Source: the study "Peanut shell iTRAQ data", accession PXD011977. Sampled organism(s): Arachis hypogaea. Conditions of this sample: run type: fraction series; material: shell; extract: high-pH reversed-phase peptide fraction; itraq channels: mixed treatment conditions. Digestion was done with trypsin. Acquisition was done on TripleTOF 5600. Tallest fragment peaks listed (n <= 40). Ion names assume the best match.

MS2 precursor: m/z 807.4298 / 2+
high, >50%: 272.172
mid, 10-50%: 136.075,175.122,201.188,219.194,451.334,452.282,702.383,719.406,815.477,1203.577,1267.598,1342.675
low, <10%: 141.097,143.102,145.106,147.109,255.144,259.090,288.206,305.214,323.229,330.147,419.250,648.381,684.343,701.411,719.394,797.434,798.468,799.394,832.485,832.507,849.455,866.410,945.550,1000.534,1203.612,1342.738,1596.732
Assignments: y1 +R = 175.122; y2 +P = 272.172; y7 = 799.394; b1 +(itraq8)-F = 452.282; b3 +YS = 702.383; b9 = 1342.675; y2-NH3 = 255.144; y6-H2O = 684.343; b4-H2O = 797.434; immonium Y = 136.075; cleaved tag = 305.214
Ranking:
#1 (itraq8)-FYSLPSLN(deam)DPR (tentative, 45%)
Neutral mass: 1612.845 Da